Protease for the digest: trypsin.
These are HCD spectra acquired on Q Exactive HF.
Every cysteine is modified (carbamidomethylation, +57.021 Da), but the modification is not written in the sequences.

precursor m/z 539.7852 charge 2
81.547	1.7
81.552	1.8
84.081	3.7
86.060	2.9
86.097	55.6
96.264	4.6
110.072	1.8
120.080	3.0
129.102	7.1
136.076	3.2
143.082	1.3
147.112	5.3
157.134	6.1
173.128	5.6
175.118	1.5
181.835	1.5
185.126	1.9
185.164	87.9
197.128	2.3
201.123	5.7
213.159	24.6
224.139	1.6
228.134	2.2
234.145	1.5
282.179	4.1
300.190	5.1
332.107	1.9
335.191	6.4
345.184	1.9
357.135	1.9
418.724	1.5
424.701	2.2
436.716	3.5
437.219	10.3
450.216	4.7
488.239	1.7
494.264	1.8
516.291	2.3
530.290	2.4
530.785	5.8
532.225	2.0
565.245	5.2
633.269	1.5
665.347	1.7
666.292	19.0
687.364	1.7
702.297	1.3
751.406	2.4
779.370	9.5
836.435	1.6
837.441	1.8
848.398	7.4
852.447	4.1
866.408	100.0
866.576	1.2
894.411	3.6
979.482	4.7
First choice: VISLTDDTSK
Certainty: very strong
Modified residues: none
Molecular formula: C45H79N11O19
Monoisotopic mass: 1077.5554 Da
Matched intensity: 81%
Cleavages seen: 9 of 9
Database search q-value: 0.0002
Observed mass: 1077.556 Da
Interpreted peaks:
imm(K-NH3): 84.081
imm(L/I): 86.097
y1-H2O: 129.102
y1: 147.112
internal IS-CO: 173.128
a2: 185.164
internal IS: 201.123
b2: 213.159
y2: 234.145
b3-H2O: 282.179
b3: 300.190
internal TDD: 332.107
y3: 335.191
y8-H2O²⁺: 424.701
y4: 450.216
p-H2O²⁺: 530.785
y5: 565.245
y6: 666.292
y7: 779.370
y8-H2O: 848.398
y8: 866.408
y9: 979.482